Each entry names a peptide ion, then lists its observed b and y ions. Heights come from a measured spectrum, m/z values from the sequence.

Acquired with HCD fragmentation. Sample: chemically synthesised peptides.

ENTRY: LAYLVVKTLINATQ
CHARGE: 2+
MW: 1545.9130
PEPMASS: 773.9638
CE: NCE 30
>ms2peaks
| 147.076 | 100.00 | (y1)
| 185.128 | 22.02 | (b2)
| 248.124 | 96.73 | (y2)
| 319.161 | 9.09 | (y3)
| 348.192 | 82.62 | (b3)
| 433.204 | 10.11 | (y4)
| 444.781 | 0.84 | (b8++)
| 461.276 | 36.94 | (b4)
| 557.865 | 1.34 | (b10++)
| 560.344 | 37.96 | (b5)
| 614.887 | 2.05 | (b11++)
| 650.405 | 5.07 | (b12++)
| 659.413 | 20.36 | (b6)
| 700.929 | 1.84 | (b13++)
| 760.420 | 1.37 | (y7)
| 787.508 | 3.95 | (b7)
| 987.583 | 21.28 | (y9)
| 1001.639 | 10.88 | (b9)
| 1086.652 | 16.28 | (y10)
| 1114.723 | 12.95 | (b10)
| 1199.736 | 7.01 | (y11)
| 1228.766 | 3.36 | (b11)
| 1299.803 | 6.52 | (b12)
| 1362.799 | 1.50 | (y12)
| 1400.851 | 3.53 | (b13)

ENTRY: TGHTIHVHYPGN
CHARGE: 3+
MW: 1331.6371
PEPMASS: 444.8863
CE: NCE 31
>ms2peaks
| 133.061 | 79.05 | (y1)
| 159.076 | 9.49 | (b2)
| 190.082 | 12.90 | (y2)
| 287.135 | 29.32 | (y3)
| 296.135 | 19.56 | (b3)
| 442.230 | 100.00 | (b8++)
| 510.267 | 21.56 | (b5)
| 523.762 | 37.50 | (b9++)
| 600.799 | 9.29 | (b11++)
| 647.326 | 20.54 | (b6)
| 746.394 | 25.07 | (b7)
| 883.453 | 11.02 | (b8)

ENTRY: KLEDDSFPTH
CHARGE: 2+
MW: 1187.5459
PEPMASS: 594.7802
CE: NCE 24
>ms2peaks
| 156.077 | 100.00 | (y1)
| 242.186 | 14.53 | (b2)
| 257.124 | 15.72 | (y2)
| 354.177 | 68.95 | (y3)
| 371.229 | 8.25 | (b3)
| 466.722 | 0.70 | (b8++)
| 486.256 | 15.38 | (b4)
| 501.246 | 6.81 | (y4)
| 517.245 | 1.21 | (b9++)
| 530.733 | 2.45 | (y9++)
| 588.278 | 20.32 | (y5)
| 601.283 | 19.49 | (b5)
| 688.315 | 3.42 | (b6)
| 703.305 | 14.27 | (y6)
| 818.332 | 14.31 | (y7)
| 835.383 | 31.23 | (b7)
| 932.436 | 4.73 | (b8)
| 947.374 | 36.08 | (y8)
| 1033.484 | 34.91 | (b9)
| 1060.458 | 29.25 | (y9)

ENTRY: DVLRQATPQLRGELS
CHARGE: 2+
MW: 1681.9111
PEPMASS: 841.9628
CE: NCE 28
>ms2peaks
| 106.050 | 0.72 | (y1)
| 215.103 | 5.73 | (b2)
| 219.134 | 3.27 | (y2)
| 328.187 | 2.01 | (b3)
| 484.288 | 8.31 | (b4)
| 561.299 | 2.38 | (y5)
| 612.346 | 2.74 | (b5)
| 639.867 | 19.36 | (b11++)
| 668.378 | 1.99 | (b12++)
| 674.383 | 1.68 | (y6)
| 678.373 | 2.23 | (y12++)
| 683.383 | 4.69 | (b6)
| 732.900 | 26.05 | (b13++)
| 734.915 | 3.14 | (y13++)
| 784.449 | 100.00 | (y14++)
| 789.442 | 24.88 | (b14++)
| 802.442 | 1.69 | (y7)
| 899.495 | 17.18 | (y8)
| 1000.542 | 5.39 | (y9)
| 1009.543 | 3.45 | (b9)
| 1071.579 | 5.61 | (y10)
| 1122.627 | 3.57 | (b10)
| 1199.638 | 7.42 | (y11)

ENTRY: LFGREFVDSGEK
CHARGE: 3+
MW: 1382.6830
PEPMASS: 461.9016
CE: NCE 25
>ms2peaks
| 147.113 | 2.62 | (y1)
| 210.608 | 0.18 | (y4++)
| 237.645 | 0.11 | (b4++)
| 261.160 | 4.22 | (b2)
| 268.122 | 0.25 | (y5++)
| 276.155 | 0.58 | (y2)
| 302.166 | 0.35 | (b5++)
| 317.656 | 0.52 | (y6++)
| 318.181 | 0.07 | (b3)
| 333.177 | 1.23 | (y3)
| 375.700 | 0.70 | (b6++)
| 391.190 | 0.10 | (y7++)
| 420.209 | 11.01 | (y4)
| 425.235 | 0.47 | (b7++)
| 474.282 | 0.09 | (b4)
| 482.748 | 0.47 | (b8++)
| 526.264 | 0.09 | (b9++)
| 533.762 | 0.44 | (y9++)
| 535.236 | 9.42 | (y5)
| 562.273 | 85.40 | (y10++)
| 603.325 | 0.76 | (b5)
| 619.296 | 0.14 | (b11++)
| 634.304 | 3.03 | (y6)
| 635.807 | 100.00 | (y11++)
| 750.393 | 3.06 | (b6)
| 781.373 | 0.50 | (y7)
| 849.462 | 0.45 | (b7)
| 910.415 | 0.33 | (y8)
| 964.489 | 0.24 | (b8)
| 1108.542 | 0.20 | (b10)

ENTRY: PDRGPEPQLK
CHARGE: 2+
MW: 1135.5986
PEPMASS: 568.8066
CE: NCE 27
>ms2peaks
| 147.113 | 42.90 | (y1)
| 213.087 | 1.12 | (b2)
| 260.197 | 33.69 | (y2)
| 369.188 | 12.18 | (b3)
| 375.182 | 6.76 | (b7++)
| 388.255 | 1.87 | (y3)
| 439.212 | 68.85 | (b8++)
| 462.767 | 59.57 | (y8++)
| 485.308 | 72.46 | (y4)
| 495.754 | 45.09 | (b9++)
| 520.280 | 5.30 | (y9++)
| 523.262 | 3.47 | (b5)
| 652.305 | 100.00 | (b6)
| 711.404 | 3.59 | (y6)
| 768.425 | 12.03 | (y7)
| 877.416 | 51.61 | (b8)
| 990.500 | 41.06 | (b9)

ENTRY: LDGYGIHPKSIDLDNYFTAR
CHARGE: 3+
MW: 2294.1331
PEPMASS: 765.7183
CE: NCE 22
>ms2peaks
| 229.118 | 26.88 | (b2)
| 286.140 | 21.39 | (b3)
| 347.204 | 9.50 | (y3)
| 494.272 | 25.88 | (y4)
| 591.319 | 19.70 | (b11++)
| 619.309 | 20.09 | (b6)
| 648.833 | 26.42 | (b12++)
| 657.336 | 15.71 | (y5)
| 705.375 | 28.61 | (b13++)
| 756.367 | 100.00 | (b7)
| 762.888 | 28.83 | (b14++)
| 770.394 | 72.22 | (y13++)
| 771.378 | 24.30 | (y6)
| 819.910 | 15.97 | (b15++)
| 838.923 | 44.75 | (y14++)
| 886.405 | 28.81 | (y7)
| 895.465 | 14.10 | (y15++)
| 901.441 | 12.76 | (b16++)
| 923.976 | 51.86 | (y16++)
| 1034.018 | 42.90 | (y18++)
| 1091.532 | 40.60 | (y19++)

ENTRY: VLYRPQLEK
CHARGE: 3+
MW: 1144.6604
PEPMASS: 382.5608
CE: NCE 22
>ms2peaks
| 147.113 | 4.44 | (y1)
| 213.160 | 6.73 | (b2)
| 259.153 | 0.21 | (y4++)
| 266.666 | 0.27 | (b4++)
| 276.155 | 1.31 | (y2)
| 307.679 | 0.19 | (y5++)
| 376.223 | 0.22 | (b3)
| 379.221 | 0.12 | (b6++)
| 385.730 | 1.78 | (y6++)
| 389.239 | 0.63 | (y3)
| 435.763 | 0.08 | (b7++)
| 467.261 | 100.00 | (y7++)
| 500.285 | 0.16 | (b8++)
| 523.803 | 53.22 | (y8++)
| 532.324 | 0.09 | (b4)
| 614.351 | 1.95 | (y5)
| 757.436 | 0.13 | (b6)
| 770.452 | 0.26 | (y6)

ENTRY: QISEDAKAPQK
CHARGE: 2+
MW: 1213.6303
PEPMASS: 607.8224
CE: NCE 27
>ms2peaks
| 147.113 | 9.18 | (y1)
| 242.150 | 56.40 | (b2)
| 372.224 | 43.43 | (y3)
| 443.261 | 20.26 | (y4)
| 487.251 | 16.82 | (y9++)
| 534.770 | 15.10 | (b10++)
| 543.793 | 9.71 | (y10++)
| 571.356 | 10.79 | (y5)
| 642.393 | 22.89 | (y6)
| 757.420 | 14.39 | (y7)
| 843.421 | 9.34 | (b8)
| 886.463 | 10.83 | (y8)
| 973.495 | 100.00 | (y9)

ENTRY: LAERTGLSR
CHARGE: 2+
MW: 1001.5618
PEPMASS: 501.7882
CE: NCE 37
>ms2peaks
| 175.119 | 100.00 | (y1)
| 185.128 | 54.25 | (b2)
| 262.151 | 14.81 | (y2)
| 267.156 | 1.74 | (y5++)
| 314.171 | 5.33 | (b3)
| 345.206 | 75.83 | (y6++)
| 375.235 | 7.48 | (y3)
| 409.728 | 13.64 | (y7++)
| 432.257 | 40.16 | (y4)
| 445.246 | 21.70 | (y8++)
| 470.272 | 21.92 | (b4)
| 533.304 | 95.41 | (y5)
| 571.320 | 3.40 | (b5)
| 628.341 | 24.98 | (b6)
| 741.425 | 36.47 | (b7)
| 818.448 | 1.95 | (y7)
| 828.457 | 32.10 | (b8)
| 889.485 | 1.17 | (y8)

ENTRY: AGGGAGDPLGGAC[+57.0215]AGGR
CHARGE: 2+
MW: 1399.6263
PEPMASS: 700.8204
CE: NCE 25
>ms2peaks
| 129.066 | 1.09 | (b2)
| 186.087 | 2.31 | (b3)
| 232.140 | 1.88 | (y2)
| 243.109 | 8.59 | (b4)
| 289.162 | 7.15 | (y3)
| 314.146 | 15.66 | (b5)
| 353.158 | 3.62 | (y8++)
| 360.199 | 4.45 | (y4)
| 371.167 | 5.75 | (b6)
| 458.227 | 15.33 | (y10++)
| 486.194 | 50.63 | (b7)
| 515.740 | 2.82 | (y11++)
| 520.230 | 8.90 | (y5)
| 544.251 | 1.58 | (y12++)
| 579.770 | 10.95 | (y13++)
| 591.267 | 4.90 | (y6)
| 608.280 | 6.93 | (y14++)
| 636.791 | 10.72 | (y15++)
| 648.288 | 11.77 | (y7)
| 665.302 | 6.22 | (y16++)
| 696.331 | 16.02 | (b9)
| 705.310 | 39.89 | (y8)
| 753.353 | 4.87 | (b10)
| 810.374 | 2.33 | (b11)
| 818.394 | 5.19 | (y9)
| 881.411 | 4.19 | (b12)
| 915.447 | 100.00 | (y10)
| 1030.474 | 9.15 | (y11)
| 1087.495 | 19.32 | (y12)
| 1112.479 | 1.59 | (b14)
| 1158.532 | 2.66 | (y13)